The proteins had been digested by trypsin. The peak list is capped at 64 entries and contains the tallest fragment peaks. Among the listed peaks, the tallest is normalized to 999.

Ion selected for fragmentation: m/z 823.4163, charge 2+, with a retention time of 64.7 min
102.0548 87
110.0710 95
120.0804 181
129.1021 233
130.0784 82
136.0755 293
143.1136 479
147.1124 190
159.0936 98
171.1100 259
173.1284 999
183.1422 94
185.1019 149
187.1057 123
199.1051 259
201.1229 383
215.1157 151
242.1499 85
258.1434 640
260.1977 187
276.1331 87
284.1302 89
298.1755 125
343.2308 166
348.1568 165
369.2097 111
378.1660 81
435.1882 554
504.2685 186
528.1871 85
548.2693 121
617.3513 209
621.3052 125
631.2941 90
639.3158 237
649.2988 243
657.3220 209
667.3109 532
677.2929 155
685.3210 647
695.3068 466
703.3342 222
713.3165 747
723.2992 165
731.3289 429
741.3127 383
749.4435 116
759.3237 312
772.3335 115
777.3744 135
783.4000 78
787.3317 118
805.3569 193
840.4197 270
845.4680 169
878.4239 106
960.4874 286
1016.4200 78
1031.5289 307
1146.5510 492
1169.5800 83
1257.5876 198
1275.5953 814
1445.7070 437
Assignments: y1 147.1124 | y2 260.1977 | y4 504.2685 | y5 617.3513 | y7 845.4680 | y8 960.4874 | y9 1031.5289 | y10 1146.5510 | y11 1275.5953 | y13 1445.7070 | b2 201.1229 | b3 258.1434 | y1-H2O 129.1021 | y11-H2O 1257.5876 | a2 173.1284 | immonium E 102.0548
Proposed peptide: SIGIEDADDLLEDIK
Match confidence: firm
PTMs: none; Elemental formula: C70H116N16O29; Cleavages seen: 11 of 14; Observed mass: 1644.818 Da; Termini: one end was not made by the enzyme; Order not fixed by the main ion series: S1-I2, D9-L10, E12-D13